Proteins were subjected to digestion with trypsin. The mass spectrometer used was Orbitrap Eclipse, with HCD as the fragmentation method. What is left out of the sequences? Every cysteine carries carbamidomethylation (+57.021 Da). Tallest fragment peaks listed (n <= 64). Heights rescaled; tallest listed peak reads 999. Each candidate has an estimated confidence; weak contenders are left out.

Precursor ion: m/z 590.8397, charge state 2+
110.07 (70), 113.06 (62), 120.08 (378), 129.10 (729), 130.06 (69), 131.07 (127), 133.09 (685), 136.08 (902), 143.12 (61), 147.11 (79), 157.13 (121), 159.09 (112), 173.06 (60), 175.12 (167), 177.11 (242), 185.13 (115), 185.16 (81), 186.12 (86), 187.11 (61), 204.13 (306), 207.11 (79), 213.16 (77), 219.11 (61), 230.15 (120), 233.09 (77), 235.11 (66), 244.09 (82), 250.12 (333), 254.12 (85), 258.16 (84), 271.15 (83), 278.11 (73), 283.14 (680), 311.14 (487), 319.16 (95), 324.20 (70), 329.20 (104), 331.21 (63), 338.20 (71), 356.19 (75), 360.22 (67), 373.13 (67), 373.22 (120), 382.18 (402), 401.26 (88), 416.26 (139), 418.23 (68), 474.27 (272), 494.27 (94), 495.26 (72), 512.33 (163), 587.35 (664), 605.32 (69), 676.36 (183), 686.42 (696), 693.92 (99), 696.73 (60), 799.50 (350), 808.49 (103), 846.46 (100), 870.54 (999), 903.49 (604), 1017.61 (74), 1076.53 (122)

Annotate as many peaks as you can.
* 120.08 = imm(F)
* 136.08 = imm(Y)
* 157.13 = internal-AL-CO
* 175.12 = y(1)
* 185.13 = internal-AL
* 185.16 = internal-LV-CO
* 213.16 = internal-LV
* 219.11 = internal-FA
* 283.14 = a(2)
* 311.14 = b(2)
* 356.19 = y(3)-NH3
* 373.22 = y(3)
* 382.18 = b(3)
* 474.27 = y(4)
* 495.26 = b(4)
* 587.35 = y(5)
* 686.42 = y(6)
* 799.50 = y(7)
* 870.54 = y(8)
* 1017.61 = y(9)

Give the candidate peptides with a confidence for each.
YFALVLTPTR (secure)

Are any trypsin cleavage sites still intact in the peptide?
Zero.

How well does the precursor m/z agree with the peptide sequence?
Against the calculated m/z of 590.8399, the error is -0.3 ppm.

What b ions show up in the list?
b2, b3 and b4.

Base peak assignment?
Identity of m/z 870.54: y(8) - the last 8 residues (ALVLTPTR), charge 1+.